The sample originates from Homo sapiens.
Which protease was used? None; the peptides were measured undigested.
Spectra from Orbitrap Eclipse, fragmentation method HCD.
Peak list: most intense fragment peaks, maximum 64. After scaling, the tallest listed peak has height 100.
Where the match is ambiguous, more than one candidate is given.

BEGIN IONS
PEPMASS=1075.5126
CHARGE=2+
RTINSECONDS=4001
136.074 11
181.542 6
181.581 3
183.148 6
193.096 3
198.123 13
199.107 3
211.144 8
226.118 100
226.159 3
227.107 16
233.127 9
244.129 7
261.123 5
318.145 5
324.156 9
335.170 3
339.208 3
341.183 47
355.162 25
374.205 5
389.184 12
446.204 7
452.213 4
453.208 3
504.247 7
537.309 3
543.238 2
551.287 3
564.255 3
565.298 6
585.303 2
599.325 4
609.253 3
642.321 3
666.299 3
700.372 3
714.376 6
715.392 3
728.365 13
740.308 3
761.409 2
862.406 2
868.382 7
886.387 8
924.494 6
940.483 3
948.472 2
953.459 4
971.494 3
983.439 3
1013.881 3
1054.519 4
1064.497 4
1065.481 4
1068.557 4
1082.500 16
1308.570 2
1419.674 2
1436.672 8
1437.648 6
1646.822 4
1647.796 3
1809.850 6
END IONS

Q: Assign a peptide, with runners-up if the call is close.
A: GYGYGPYQPVPEQPLYPQP
Confidence in the match: very strong

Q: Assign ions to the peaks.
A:
136.074	Imm-Y
193.096	a2
226.118	y2-H2O
227.107	y2-NH3
244.129	y2
318.145	internal YGP
324.156	y3-NH3
341.183	y3
355.162	internal PEQ
389.184	internal PYQ
446.204	internal GPYQ
452.213	internal PEQP
504.247	y4
551.287	internal PVPEQ
565.298	internal PEQPL
585.303	internal PYQPV
599.325	internal PLYPQ
714.376	y6
728.365	internal PEQPLY
740.308	b7-H2O
886.387	b8
953.459	y8-H2O
971.494	y8
983.439	b9
1064.497	b10-H2O
1065.481	b10-NH3
1068.557	y9
1082.500	b10
1308.570	b12
1436.672	b13
1809.850	b16

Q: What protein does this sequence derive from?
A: Statherin (STATH, P02808), residues 34 to 52.

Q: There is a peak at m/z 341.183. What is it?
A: Ion: y3. m/z: 341.183. Corresponds to the last 3 residues (PQP), charge 1+.

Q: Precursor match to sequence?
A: The error is -2.3 ppm relative to the theoretical m/z of 1075.5151.

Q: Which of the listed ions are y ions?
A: y2, y3, y4, y6, y8 and y9.